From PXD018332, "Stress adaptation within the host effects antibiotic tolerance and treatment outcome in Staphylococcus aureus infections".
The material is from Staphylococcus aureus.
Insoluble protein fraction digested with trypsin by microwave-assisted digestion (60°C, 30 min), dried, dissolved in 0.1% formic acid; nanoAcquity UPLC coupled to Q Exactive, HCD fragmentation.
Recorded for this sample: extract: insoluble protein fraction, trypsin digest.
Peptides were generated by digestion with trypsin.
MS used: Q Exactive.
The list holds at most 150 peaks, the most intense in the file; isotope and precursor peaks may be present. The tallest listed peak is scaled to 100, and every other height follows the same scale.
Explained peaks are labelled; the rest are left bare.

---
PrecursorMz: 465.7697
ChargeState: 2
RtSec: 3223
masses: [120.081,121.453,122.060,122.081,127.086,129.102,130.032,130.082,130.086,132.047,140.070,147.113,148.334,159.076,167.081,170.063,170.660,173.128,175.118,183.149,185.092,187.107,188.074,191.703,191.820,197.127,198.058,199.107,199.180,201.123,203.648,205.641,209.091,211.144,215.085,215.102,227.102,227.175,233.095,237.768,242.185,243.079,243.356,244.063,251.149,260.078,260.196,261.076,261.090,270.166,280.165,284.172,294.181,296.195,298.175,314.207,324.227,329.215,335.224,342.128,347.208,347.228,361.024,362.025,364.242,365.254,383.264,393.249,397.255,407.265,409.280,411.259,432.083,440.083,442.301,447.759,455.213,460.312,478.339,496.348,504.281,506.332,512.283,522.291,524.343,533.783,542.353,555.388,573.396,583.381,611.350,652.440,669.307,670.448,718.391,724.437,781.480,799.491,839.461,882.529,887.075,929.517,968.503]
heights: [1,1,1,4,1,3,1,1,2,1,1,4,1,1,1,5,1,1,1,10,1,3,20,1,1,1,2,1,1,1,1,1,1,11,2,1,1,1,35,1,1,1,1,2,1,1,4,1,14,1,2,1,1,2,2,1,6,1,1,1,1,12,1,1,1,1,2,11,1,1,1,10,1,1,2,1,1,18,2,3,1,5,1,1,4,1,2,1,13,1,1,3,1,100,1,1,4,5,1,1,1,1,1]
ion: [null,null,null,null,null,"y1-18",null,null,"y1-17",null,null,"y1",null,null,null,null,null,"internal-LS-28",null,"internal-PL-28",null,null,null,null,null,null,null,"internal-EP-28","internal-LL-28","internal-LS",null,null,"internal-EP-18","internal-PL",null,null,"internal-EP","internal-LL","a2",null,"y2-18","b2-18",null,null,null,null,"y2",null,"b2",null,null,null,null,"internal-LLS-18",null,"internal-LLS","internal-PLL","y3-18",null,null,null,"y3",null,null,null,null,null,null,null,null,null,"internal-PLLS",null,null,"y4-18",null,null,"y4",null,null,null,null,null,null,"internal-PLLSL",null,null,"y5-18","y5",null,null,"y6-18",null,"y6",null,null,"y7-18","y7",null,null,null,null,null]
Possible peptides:
1. MEPLLSLK	99%
Modified residues: none | Elemental formula: C42H75N9O12S | Calculated mass: 929.5256 Da | Matched intensity: 73% | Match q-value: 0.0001 | Source protein: Spermidine/putrescine import ATP-binding protein PotA (potA, Q99V03) | Measured neutral mass: 929.525 Da